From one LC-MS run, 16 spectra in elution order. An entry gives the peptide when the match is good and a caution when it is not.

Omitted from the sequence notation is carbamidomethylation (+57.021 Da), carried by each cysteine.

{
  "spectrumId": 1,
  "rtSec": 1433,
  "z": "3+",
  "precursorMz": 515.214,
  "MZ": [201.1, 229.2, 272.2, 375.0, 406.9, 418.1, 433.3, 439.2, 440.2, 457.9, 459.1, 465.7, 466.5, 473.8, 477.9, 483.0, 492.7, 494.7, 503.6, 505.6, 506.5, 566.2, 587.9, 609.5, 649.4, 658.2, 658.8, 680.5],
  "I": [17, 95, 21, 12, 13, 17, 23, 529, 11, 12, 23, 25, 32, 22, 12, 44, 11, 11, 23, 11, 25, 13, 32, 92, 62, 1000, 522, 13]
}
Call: VEPSSQS[Phospho]PGRS[Phospho]PR
How sure: 85%
Other possibilities: VEPSS[Phospho]QSPGRS[Phospho]PR (10%)
Molecular formula: C56H96N20O27P2
Share of listed intensity explained: 70%
Cleavages seen: 4 of 12
Annotation (first sequence):
- 272.2: y2
- 439.2: y3
- 459.1: y7(2+)
- 658.2: y11(2+)
- 229.2: b2
- 473.8: y8-H3PO4(2+)
- 609.5: y11-H3PO4(2+)
- 649.4: y11-H2O(2+)
- 466.5: b9-H2O(2+)
- 587.9: b11-H3PO4(2+)
- 440.2: y3+i

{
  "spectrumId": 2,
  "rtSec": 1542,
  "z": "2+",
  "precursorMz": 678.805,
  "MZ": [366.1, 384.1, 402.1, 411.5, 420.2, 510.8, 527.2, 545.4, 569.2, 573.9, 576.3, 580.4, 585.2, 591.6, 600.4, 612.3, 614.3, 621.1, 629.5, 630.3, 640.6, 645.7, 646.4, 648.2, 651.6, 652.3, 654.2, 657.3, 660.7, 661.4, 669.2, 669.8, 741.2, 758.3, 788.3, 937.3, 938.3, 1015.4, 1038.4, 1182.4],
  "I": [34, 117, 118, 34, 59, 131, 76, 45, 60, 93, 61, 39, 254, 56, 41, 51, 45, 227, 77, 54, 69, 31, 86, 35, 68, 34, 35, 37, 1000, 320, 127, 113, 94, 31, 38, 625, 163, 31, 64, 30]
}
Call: SSGSTPVTAASS[Phospho]PK
How sure: 85%
Other possibilities: SSGSTPVTAAS[Phospho]SPK (15%)
Molecular formula: C52H90N15O25P
Share of listed intensity explained: 31%
Cleavages seen: 4 of 13
Annotation (first sequence):
- 569.2: y5
- 741.2: y7
- 937.3: y9
- 1038.4: y10
- 788.3: b9
- 510.8: y10-H2O(2+)
- 402.1: b5-H2O
- 1015.4: b12-H3PO4
- 669.8: p-H2O(2+)
- 938.3: y9+i

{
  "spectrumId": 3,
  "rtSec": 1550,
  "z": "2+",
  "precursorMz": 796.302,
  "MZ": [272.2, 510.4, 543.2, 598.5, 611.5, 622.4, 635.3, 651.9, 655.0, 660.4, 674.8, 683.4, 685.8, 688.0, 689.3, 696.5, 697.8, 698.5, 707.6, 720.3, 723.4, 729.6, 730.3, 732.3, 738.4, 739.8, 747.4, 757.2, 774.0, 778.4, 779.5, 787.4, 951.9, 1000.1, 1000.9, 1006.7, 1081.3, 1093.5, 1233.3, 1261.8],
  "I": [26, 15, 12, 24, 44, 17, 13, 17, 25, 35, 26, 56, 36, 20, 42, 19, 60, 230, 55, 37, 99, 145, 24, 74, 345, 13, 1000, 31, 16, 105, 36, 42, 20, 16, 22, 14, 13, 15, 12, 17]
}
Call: AGGSPAS[Phospho]YHGSTS[Phospho]PR
How sure: 25%
Other possibilities: AGGS[Phospho]PASYHGSTS[Phospho]PR (20%); AGGSPAS[Phospho]YHGS[Phospho]TSPR (10%); AGGS[Phospho]PASYHGS[Phospho]TSPR (10%); anything else (35%)
Annotation (first sequence):
- 272.2: y2
- 732.3: y13(2+)
- 723.4: y7-H3PO4
- 655.0: y12-H3PO4(2+)
- 683.4: y13-H3PO4(2+)
- 510.4: b7-H3PO4
- 747.4: p-H3PO4(2+)
- 787.4: p-H2O(2+)

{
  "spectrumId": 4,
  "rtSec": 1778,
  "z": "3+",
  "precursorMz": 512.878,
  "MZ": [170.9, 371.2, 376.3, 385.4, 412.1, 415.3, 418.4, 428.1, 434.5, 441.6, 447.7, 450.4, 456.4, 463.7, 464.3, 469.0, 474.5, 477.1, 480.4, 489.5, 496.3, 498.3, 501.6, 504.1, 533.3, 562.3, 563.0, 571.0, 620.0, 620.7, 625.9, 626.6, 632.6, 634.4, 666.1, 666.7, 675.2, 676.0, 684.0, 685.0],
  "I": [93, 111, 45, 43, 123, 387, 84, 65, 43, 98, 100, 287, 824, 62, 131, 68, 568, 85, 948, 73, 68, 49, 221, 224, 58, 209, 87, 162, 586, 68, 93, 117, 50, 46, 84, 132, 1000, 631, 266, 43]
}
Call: GLQDGLRS[Phospho]SS[Phospho]NSR
How sure: 30%
Other possibilities: GLQDGLRS[Phospho]S[Phospho]SNSR (25%); GLQDGLRSS[Phospho]S[Phospho]NSR (15%); GLQDGLRS[Phospho]SSNS[Phospho]R (10%); anything else (20%)
Annotation (first sequence):
- 376.3: y3
- 477.1: y7(2+)
- 562.3: y9(2+)
- 620.0: y10(2+)
- 684.0: y11(2+)
- 456.4: y11(3+)
- 428.1: y7-H3PO4(2+)
- 571.0: y10-H3PO4(2+)
- 480.4: p-H3PO4(3+)

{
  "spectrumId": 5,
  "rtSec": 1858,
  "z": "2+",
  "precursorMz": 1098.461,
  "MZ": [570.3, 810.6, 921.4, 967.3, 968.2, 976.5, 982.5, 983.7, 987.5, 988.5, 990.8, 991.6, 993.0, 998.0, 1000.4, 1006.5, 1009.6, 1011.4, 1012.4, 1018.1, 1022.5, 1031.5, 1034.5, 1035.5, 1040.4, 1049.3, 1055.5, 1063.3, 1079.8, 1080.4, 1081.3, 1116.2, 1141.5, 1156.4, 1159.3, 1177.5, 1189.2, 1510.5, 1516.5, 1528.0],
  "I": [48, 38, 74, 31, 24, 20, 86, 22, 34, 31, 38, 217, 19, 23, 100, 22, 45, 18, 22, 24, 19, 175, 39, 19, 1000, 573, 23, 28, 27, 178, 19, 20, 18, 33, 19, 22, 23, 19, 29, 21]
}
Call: METVS[Phospho]NASSSSNPSS[Phospho]PGRIK
How sure: 15%
Other possibilities: METVSNASS[Phospho]SSNPSS[Phospho]PGRIK (15%); MET[Phospho]VSNASSSSNPSS[Phospho]PGRIK (15%); METVSNAS[Phospho]SSSNPSS[Phospho]PGRIK (10%); anything else (45%)
Annotation (first sequence):
- 570.3: y5
- 921.4: y8
- 987.5: b9
- 1063.3: b11-H3PO4
- 1177.5: b12-H3PO4
- 1049.3: p-H3PO4(2+)

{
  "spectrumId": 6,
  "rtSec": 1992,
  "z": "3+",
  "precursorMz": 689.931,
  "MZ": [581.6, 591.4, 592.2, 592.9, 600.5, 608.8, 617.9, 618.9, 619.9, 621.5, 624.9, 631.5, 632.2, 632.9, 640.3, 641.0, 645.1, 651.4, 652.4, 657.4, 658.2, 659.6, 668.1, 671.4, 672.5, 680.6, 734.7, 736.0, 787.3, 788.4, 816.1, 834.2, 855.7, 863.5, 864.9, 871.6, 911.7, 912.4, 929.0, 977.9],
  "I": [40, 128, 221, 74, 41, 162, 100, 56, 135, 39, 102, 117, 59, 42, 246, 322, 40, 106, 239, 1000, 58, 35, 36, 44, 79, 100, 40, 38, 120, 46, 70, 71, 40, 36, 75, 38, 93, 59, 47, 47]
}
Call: IPEPDS[Phospho]DEHT[Phospho]PAEDEVK
How sure: 99%
Molecular formula: C80H124N20O40P2
Share of listed intensity explained: 56%
Cleavages seen: 5 of 16
Annotation:
- 787.3: y7
- 617.9: y10(2+)
- 864.9: y14(2+)
- 977.9: y16(2+)
- 652.4: y16(3+)
- 834.2: b7
- 911.7: b15(2+)
- 592.2: b10-H3PO4(2+)
- 619.9: y15(3+) or y16-H3PO4(3+)
- 641.0: b11-H3PO4(2+) or b10(2+)
- 657.4: p-H3PO4(3+)
- 788.4: y7+i

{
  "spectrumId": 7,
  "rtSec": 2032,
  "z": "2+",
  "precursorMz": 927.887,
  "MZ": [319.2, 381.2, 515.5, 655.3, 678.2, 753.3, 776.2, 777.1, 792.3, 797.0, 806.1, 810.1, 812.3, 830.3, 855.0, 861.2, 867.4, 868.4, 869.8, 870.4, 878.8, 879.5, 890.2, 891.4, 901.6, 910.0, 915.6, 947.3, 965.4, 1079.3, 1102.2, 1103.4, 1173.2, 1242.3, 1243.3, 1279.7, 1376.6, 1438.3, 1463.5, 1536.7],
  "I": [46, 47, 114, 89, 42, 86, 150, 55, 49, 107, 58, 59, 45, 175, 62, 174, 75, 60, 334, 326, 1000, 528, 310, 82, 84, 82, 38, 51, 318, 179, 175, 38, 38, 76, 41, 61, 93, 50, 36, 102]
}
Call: SHSS[Phospho]PSLNPDAS[Phospho]PVTAK
How sure: 50%
Other possibilities: S[Phospho]HSSPSLNPDAS[Phospho]PVTAK (25%); SHS[Phospho]SPSLNPDAS[Phospho]PVTAK (20%)
Annotation (first sequence):
- 319.2: y3
- 515.5: y5
- 753.3: y7
- 965.4: y9
- 1079.3: y10
- 1279.7: y12
- 1376.6: y13
- 776.2: b7
- 890.2: b8
- 1102.2: b10
- 1173.2: b11
- 1536.7: b14
- 855.0: b16(2+)
- 655.3: y7-H3PO4
- 867.4: y9-H3PO4
- 947.3: y9-H2O
- 381.2: b4-H3PO4
- 678.2: b7-H3PO4
- 792.3: b8-H3PO4
- 1242.3: b12-H3PO4
- 806.1: b16-H3PO4(2+)
- 878.8: p-H3PO4(2+)
- 777.1: b7+i
- 1103.4: b10+i
- 1243.3: b12-H3PO4+i

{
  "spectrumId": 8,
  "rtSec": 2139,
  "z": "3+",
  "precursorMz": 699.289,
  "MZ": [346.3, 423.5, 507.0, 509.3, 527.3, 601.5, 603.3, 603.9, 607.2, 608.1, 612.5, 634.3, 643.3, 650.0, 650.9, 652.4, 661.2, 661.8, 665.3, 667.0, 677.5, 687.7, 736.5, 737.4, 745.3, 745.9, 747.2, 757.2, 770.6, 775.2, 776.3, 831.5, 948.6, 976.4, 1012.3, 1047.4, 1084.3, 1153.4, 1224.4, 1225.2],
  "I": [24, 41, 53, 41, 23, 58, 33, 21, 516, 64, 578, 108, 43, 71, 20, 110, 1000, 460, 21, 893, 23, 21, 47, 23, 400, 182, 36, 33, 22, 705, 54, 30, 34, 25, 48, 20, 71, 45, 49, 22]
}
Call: [Gln->pyro-Glu]-QRS[Phospho]GDPAPPDS[Phospho]PSWEAKK
How sure: 75%
Other possibilities: [Gln->pyro-Glu]-QRS[Phospho]GDPAPPDSPS[Phospho]WEAKK (15%)
Annotation (first sequence):
- 346.3: y3
- 1012.3: y8
- 1224.4: y10
- 745.3: y13(2+)
- 831.5: y15(2+)
- 607.2: b5
- 775.2: b7
- 1084.3: b10
- 643.3: y5-H2O
- 652.4: y11-H2O(2+)
- 509.3: b5-H3PO4
- 757.2: b7-H2O
- 1153.4: b11-H3PO4
- 747.2: a7
- 612.5: y10(2+) or y11-H3PO4(2+)
- 661.2: y5 or y11(2+)
- 667.0: p-H3PO4(3+)
- 608.1: b5+i
- 776.3: b7+i
- 1225.2: y10+i

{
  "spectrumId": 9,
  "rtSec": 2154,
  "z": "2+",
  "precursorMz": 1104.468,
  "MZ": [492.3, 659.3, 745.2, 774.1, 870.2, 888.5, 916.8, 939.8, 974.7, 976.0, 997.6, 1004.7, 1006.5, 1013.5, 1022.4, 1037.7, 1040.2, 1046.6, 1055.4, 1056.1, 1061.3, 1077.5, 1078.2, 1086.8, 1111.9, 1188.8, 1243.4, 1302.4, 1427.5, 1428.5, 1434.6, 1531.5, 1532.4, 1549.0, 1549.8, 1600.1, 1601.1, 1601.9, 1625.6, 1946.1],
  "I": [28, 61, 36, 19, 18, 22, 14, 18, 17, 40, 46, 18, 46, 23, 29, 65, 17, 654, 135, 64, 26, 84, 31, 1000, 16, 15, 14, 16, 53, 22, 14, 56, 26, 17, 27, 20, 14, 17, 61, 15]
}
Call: EKTGS[Phospho]PTPSNQLNDS[Phospho]PTFK
How sure: 70%
Other possibilities: EKT[Phospho]GSPTPSNQLNDS[Phospho]PTFK (15%); EKTGSPT[Phospho]PSNQLNDS[Phospho]PTFK (10%)
Annotation (first sequence):
- 492.3: y4
- 659.3: y5
- 888.5: y7
- 1427.5: y12
- 1625.6: y14
- 976.0: y17(2+)
- 1434.6: b13
- 1549.8: b14
- 1061.3: b10-H2O
- 1531.5: b14-H2O
- 1055.4: p-H3PO4(2+)
- 1428.5: y12+i
- 1532.4: b14-H2O+i

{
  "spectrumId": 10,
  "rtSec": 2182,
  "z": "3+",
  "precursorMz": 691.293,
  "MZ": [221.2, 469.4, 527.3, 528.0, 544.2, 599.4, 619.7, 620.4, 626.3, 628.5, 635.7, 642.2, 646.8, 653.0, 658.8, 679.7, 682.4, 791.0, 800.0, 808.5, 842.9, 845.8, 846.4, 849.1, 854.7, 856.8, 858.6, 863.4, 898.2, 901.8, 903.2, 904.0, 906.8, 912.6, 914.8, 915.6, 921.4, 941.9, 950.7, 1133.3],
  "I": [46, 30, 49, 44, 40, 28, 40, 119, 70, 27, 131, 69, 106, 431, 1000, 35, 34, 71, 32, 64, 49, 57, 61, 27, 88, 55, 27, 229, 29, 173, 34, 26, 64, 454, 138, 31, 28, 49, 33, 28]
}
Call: TFDQKDSVS[Phospho]QSS[Phospho]DQVLK
How sure: 40%
Other possibilities: TFDQKDSVS[Phospho]QS[Phospho]SDQVLK (35%); TFDQKDSVSQS[Phospho]S[Phospho]DQVLK (15%)
Annotation (first sequence):
- 791.0: y13(2+)
- 854.7: y14(2+)
- 912.6: y15(2+)
- 620.4: b5
- 921.4: b8
- 906.8: b15(2+)
- 527.3: y9-H3PO4(2+)
- 863.4: y15-H3PO4(2+)
- 808.5: b14-H3PO4(2+)
- 914.8: b16-H3PO4(2+)
- 221.2: a2
- 658.8: p-H3PO4(3+)

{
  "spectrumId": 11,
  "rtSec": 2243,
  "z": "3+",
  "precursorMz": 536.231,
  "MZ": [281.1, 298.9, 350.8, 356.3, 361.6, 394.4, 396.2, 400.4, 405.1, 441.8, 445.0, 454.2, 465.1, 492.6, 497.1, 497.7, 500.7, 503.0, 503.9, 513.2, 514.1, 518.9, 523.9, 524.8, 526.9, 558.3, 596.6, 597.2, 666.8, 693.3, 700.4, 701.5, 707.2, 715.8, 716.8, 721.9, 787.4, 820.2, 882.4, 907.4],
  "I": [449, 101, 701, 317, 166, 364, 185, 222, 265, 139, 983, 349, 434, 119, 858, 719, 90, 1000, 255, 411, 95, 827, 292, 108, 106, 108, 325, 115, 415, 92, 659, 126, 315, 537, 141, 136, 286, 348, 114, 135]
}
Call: RSS[Phospho]S[Phospho]ELSPEVVEK
How sure: 30%
Other possibilities: RS[Phospho]SS[Phospho]ELSPEVVEK (30%); RS[Phospho]S[Phospho]SELSPEVVEK (30%)
Annotation (first sequence):
- 700.4: y6
- 350.8: y6(2+)
- 787.4: y7
- 394.4: y7(2+)
- 707.2: b5
- 820.2: b6
- 907.4: b7
- 454.2: b7(2+)
- 503.0: b8(2+)
- 441.8: y8-H2O(2+)
- 361.6: b6-H3PO4(2+)
- 405.1: b7-H3PO4(2+)
- 558.3: b9-H2O(2+)
- 721.9: b12-H2O(2+)
- 701.5: y6+i

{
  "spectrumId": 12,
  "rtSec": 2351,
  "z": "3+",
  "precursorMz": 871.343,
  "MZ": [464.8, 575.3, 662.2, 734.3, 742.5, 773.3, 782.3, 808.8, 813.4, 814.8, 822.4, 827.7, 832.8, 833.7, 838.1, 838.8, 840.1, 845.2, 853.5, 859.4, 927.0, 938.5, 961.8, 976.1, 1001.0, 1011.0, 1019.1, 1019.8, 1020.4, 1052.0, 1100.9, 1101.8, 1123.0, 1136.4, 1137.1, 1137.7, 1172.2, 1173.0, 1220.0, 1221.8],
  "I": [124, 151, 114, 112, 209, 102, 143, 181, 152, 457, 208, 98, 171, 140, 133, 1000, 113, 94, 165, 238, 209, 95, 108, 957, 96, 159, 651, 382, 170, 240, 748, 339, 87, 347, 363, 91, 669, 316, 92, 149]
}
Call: GLVAAYSGES[Phospho]DS[Phospho]EEEQERGGPER
How sure: 90%
Molecular formula: C99H156N30O49P2
Share of listed intensity explained: 59%
Cleavages seen: 7 of 22
Annotation:
- 464.8: y8(2+)
- 976.1: y16(2+)
- 1019.1: y17(2+)
- 1100.9: y18(2+)
- 734.3: y18(3+)
- 1136.4: y19(2+)
- 1172.2: y20(2+)
- 1221.8: y21(2+)
- 814.8: y21(3+)
- 575.3: b6
- 662.2: b7
- 938.5: y15-H2O(2+)
- 927.0: y16-H3PO4(2+)
- 1052.0: y18-H3PO4(2+)
- 1123.0: y20-H3PO4(2+)
- 838.8: p-H3PO4(3+)

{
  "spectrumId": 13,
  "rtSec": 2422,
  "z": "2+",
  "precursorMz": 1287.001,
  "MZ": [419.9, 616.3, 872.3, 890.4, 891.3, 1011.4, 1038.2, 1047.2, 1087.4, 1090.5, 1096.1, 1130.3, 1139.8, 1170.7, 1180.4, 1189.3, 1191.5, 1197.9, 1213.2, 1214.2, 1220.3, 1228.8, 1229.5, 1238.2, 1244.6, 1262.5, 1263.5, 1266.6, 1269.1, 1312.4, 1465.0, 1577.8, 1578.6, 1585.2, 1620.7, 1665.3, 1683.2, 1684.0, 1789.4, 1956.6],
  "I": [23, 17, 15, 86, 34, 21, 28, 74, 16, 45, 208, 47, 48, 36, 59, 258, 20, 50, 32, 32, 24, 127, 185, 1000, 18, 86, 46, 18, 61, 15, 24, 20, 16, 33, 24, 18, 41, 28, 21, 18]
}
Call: TNS[Phospho]PAYS[Phospho]DISDAGEDGEGKVDSAK
How sure: 60%
Other possibilities: T[Phospho]NSPAYS[Phospho]DISDAGEDGEGKVDSAK (20%); TNS[Phospho]PAY[Phospho]SDISDAGEDGEGKVDSAK (5%)
Annotation (first sequence):
- 890.4: y9
- 1262.5: y13
- 1096.1: y21(2+)
- 1244.6: y13-H2O
- 1130.3: y22-H3PO4(2+)
- 1170.7: y22-H2O(2+)
- 616.3: b6-H3PO4
- 1011.4: b9-H3PO4
- 1213.2: b11-H3PO4
- 1956.6: b19-H3PO4
- 1238.2: p-H3PO4(2+)
- 891.3: y9+i
- 1263.5: y13+i

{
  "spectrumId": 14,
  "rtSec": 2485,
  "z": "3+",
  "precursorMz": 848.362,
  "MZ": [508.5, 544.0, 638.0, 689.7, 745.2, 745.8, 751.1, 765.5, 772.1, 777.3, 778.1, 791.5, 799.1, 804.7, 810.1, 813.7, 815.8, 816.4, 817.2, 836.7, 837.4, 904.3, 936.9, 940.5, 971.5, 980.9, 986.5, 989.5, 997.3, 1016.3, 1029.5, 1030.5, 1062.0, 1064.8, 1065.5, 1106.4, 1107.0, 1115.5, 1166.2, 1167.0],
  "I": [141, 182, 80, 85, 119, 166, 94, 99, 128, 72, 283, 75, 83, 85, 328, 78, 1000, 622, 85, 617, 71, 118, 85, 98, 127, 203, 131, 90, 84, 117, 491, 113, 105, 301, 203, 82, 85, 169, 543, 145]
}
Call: LVTTASYS[Phospho]SGDS[Phospho]QAIDSHISTSR
How sure: 10%
Other possibilities: LVTTASYSSGDSQAIDS[Phospho]HIS[Phospho]TSR (5%); LVTTASYS[Phospho]S[Phospho]GDSQAIDSHISTSR (5%); LVTTASYSSGDSQAIDS[Phospho]HISTS[Phospho]R (5%); anything else (75%)
Annotation (first sequence):
- 508.5: y9(2+)
- 544.0: y10(2+)
- 777.3: y14(2+)
- 904.3: y16(2+)
- 1029.5: y18(2+)
- 1064.8: y19(2+)
- 1115.5: y20(2+)
- 1166.2: y21(2+)
- 936.9: y17-H3PO4(2+)
- 815.8: p-H3PO4(3+)

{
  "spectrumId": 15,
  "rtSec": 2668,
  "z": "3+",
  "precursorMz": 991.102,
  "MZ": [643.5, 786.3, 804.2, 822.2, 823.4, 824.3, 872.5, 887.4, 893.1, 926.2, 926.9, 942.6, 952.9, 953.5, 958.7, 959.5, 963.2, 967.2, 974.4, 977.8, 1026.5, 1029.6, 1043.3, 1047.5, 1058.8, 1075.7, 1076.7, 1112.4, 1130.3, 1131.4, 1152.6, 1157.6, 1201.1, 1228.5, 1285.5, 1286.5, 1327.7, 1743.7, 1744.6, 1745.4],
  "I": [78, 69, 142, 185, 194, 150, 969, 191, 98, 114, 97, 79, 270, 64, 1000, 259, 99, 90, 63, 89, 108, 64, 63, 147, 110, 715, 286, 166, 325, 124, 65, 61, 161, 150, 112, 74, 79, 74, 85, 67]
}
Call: EAQDKSYPQT[Phospho]PPPS[Phospho]PSVDEPNMLVGK
How sure: 85%
Other possibilities: anything else (15%)
Molecular formula: C122H193N31O49P2S
Share of listed intensity explained: 70%
Cleavages seen: 5 of 25
Annotation:
- 887.4: y8
- 1285.5: y12
- 1743.7: y16
- 872.5: y16(2+)
- 963.2: y17(2+)
- 1075.7: y19(2+)
- 822.2: b7
- 1047.5: b9
- 1228.5: b10
- 1043.3: b18(2+)
- 823.4: y16-H3PO4(2+)
- 977.8: y18-H3PO4(2+)
- 1026.5: y19-H3PO4(2+)
- 804.2: b7-H2O
- 1029.6: b9-H2O
- 1130.3: b10-H3PO4
- 926.9: b16-H2O(2+)
- 1058.8: b19-H3PO4(2+)
- 958.7: p-H3PO4(3+)
- 1131.4: b10-H3PO4+i
- 1286.5: y12+i
- 1744.6: y16+i

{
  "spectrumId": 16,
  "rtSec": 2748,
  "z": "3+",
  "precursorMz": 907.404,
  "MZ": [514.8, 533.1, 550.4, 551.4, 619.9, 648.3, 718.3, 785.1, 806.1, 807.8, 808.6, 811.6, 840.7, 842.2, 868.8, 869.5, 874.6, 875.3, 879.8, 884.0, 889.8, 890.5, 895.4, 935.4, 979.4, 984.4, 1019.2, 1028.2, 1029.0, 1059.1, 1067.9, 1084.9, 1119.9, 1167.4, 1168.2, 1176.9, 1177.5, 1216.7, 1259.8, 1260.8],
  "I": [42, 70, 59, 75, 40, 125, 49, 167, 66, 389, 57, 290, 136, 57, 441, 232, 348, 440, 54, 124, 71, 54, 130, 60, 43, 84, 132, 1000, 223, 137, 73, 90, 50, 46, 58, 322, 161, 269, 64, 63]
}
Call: NSSPSIS[Phospho]PNTSFASDGSPS[Phospho]PLGGIKR
How sure: 20%
Other possibilities: NSSPSIS[Phospho]PNTSFASDGS[Phospho]PSPLGGIKR (10%); NSS[Phospho]PSISPNTSFASDGSPS[Phospho]PLGGIKR (10%); NSS[Phospho]PSISPNTSFASDGS[Phospho]PSPLGGIKR (5%); anything else (55%)
Annotation (first sequence):
- 785.1: y15(2+)
- 984.4: y19(2+)
- 1067.9: y20(2+)
- 1216.7: y23(2+)
- 811.6: y23(3+)
- 840.7: y24(3+)
- 869.5: y25(3+)
- 890.5: y8-NH3
- 935.4: y19-H3PO4(2+)
- 1019.2: y20-H3PO4(2+)
- 1059.1: y20-H2O(2+)
- 807.8: y24-H3PO4(3+)
- 874.6: p-H3PO4(3+)

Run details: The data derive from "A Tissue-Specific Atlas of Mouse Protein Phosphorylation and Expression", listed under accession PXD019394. The sample is from Mus musculus. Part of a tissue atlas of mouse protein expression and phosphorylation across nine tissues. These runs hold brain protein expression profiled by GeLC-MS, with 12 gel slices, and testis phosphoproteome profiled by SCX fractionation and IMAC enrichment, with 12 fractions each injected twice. Tissue protein extracts separated by SDS-PAGE (65 µg), gel slices digested in-gel with trypsin; phosphopeptides enriched by SCX fractionation and IMAC; LC-MS/MS on LTQ-Velos-Orbitrap. Sample details: run type: fraction series; material: testis; extract: phosphopeptides, SCX-IMAC enrichment; fraction: 5. Protein digestion was performed with trypsin. Acquired with CID fragmentation. Fragment masses are of low resolution, good to about 0.5 m/z.